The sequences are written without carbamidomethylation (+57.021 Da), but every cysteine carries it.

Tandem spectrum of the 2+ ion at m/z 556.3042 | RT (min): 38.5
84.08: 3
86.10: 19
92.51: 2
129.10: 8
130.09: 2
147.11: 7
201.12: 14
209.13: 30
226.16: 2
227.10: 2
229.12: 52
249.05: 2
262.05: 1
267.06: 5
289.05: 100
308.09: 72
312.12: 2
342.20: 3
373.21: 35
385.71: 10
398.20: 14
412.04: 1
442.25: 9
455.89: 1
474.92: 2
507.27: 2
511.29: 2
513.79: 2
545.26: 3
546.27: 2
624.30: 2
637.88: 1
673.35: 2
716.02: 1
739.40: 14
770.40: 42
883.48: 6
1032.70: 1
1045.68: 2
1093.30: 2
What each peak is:
mz,ion
147.11,y1 +K
373.21,y3 +PE
545.26,y5 +GD
673.35,y6 +K
770.40,y7 +P
385.71,y7++
883.48,y8 +I
442.25,y8++
229.12,b2 +VE
342.20,b3 +I
739.40,b7
129.10,y1-H2O
130.09,y1-NH3
201.12,a2
226.16,int. PK
227.10,int. PE
398.20,int. PKGD
624.30,int. PKGDPE
84.08,immonium K-NH3
86.10,immonium L/I
Suggested sequence: VEIPKGDPEK
Confidence: 99%
Modified residues: none | Bond coverage: 6 of 9 | Neutral mass: 1110.594 Da | Residues the ladder does not order: V1-E2, G6-D7, P8-E9

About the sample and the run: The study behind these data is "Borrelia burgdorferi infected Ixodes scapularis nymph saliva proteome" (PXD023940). Sample conditions: organism: Ixodes scapularis; material: saliva. Proteins were proteolysed with trypsin. MS instrument: Q Exactive.